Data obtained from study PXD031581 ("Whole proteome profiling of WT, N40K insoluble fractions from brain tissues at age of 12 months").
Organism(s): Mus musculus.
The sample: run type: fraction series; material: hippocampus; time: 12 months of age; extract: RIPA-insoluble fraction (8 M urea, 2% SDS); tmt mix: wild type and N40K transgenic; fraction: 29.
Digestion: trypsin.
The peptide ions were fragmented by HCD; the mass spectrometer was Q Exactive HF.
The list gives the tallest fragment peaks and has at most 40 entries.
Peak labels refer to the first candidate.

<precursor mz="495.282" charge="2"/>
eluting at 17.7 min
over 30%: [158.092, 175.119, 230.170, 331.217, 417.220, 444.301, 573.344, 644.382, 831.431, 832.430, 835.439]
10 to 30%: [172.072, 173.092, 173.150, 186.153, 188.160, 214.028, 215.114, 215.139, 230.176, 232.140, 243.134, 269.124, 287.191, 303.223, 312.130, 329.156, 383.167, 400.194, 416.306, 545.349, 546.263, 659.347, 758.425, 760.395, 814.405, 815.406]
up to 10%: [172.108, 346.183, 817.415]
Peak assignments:
175.119: y1
232.140: y2
346.183: y3
417.220: y4
546.263: y5
659.347: y6
331.217: b1
444.301: b2
573.344: b3
644.382: b4
758.425: b5
158.092: y1-NH3
215.114: y2-NH3
329.156: y3-NH3
400.194: y4-NH3
303.223: a1
416.306: a2
545.349: a3
172.072: internal NG
215.139: internal IE-CO
243.134: internal IE
230.170: tag ion
Match: [TMT6plex]-TIEANGR
Estimated probability: 99%
Modifications: a TMT 6/10/11-plex tag on the N-terminus | Formula: C38[13C]4H73N12[15N]O14 | Theoretical neutral mass: 988.5504 Da | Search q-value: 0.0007 | Source protein: Dihydropyrimidinase-related protein 1 (Crmp1, P97427)